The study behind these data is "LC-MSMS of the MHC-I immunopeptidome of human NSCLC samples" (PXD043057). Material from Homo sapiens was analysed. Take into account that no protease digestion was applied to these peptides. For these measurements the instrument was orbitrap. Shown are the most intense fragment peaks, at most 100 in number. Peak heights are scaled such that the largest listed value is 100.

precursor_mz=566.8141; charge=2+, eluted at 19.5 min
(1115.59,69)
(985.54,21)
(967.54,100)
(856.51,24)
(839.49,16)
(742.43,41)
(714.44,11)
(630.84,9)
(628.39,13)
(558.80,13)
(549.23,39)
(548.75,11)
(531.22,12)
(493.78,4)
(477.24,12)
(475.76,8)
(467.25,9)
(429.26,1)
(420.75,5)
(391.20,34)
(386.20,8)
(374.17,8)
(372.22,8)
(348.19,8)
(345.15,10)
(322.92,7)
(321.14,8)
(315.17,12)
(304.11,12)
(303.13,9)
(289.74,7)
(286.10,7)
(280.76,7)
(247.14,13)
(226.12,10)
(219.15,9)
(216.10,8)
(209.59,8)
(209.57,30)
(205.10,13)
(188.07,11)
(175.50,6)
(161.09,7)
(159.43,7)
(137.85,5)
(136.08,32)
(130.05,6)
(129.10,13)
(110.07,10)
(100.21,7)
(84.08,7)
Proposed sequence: KRKTNNPQF
Confidence in the match: confident, 98%
Other possibilities: n/a
Modified residues: none; Chemical formula: C49H81N17O14; Theoretical neutral mass: 1131.6149 Da; Precursor error: -1.1 ppm; Explained intensity: 31%; Cleavages seen: 4 of 8; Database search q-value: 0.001; Species: Homo sapiens; Neutral mass: 1131.614 Da; Order not shown by the fragments: K1-N5
Fragment matches: 84.08 Imm-K-NH3 | 374.17 y3-NH3 | 391.20 y3 | 475.76 b8-NH3 2+ | 628.39 b5 | 714.44 a6 | 742.43 b6 | 839.49 b7 | 967.54 b8